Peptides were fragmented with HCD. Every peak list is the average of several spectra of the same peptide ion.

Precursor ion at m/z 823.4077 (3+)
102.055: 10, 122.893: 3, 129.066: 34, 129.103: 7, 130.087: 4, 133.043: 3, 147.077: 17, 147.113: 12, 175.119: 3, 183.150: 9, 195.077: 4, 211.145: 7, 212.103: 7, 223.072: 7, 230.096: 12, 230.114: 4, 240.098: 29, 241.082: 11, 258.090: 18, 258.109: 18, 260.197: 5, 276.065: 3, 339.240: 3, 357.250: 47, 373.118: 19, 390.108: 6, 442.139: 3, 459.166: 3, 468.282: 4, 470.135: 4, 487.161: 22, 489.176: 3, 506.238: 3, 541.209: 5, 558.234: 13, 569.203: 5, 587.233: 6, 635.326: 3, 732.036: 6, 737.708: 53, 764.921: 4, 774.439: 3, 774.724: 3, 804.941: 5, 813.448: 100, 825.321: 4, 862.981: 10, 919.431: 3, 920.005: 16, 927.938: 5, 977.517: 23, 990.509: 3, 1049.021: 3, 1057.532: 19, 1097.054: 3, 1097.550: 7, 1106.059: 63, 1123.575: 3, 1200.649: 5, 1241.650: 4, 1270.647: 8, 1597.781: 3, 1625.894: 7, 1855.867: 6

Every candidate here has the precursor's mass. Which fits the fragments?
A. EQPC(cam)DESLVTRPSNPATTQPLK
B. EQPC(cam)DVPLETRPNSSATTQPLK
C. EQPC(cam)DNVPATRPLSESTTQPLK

EQPC(cam)DNVPATRPLSESTTQPLK, choice C.

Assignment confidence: very high, 99%
What each peak is: y1 +K (147.113), y2 +L (260.197), y3 +P (357.250), y7 (774.439), y9 +SE (990.509), y11 +PL (1200.649), y14++ +ATR (764.921), y15 +P (1625.894), y15++ (813.448), y16++ +V (862.981), y17++ +N (920.005), y18++ +D (977.517), y19++ +C(cam) (1057.532), y20++ +P (1106.059), y20+++ (737.708), b2 +EQ (258.109), y1-H2O (129.103), y1-NH3 (130.087), y3-H2O (339.240), y4-NH3 (468.282), y15-NH3++ (804.941), y19-NH3++ (1049.021), y20-H2O++ (1097.054), y20-NH3++ (1097.550), b2-H2O (240.098), b2-NH3 (241.082), b7-H2O (825.321), a1 (102.055), a2 (230.114), internal PL-CO (183.150), internal PL (211.145), internal PC(cam)-CO (230.096), internal PC(cam) (258.090), internal C(cam)D (276.065), internal PC(cam)D (373.118), internal C(cam)DN (390.108), internal PC(cam)DN (487.161), internal C(cam)DNV (489.176), C(cam) immonium (133.043)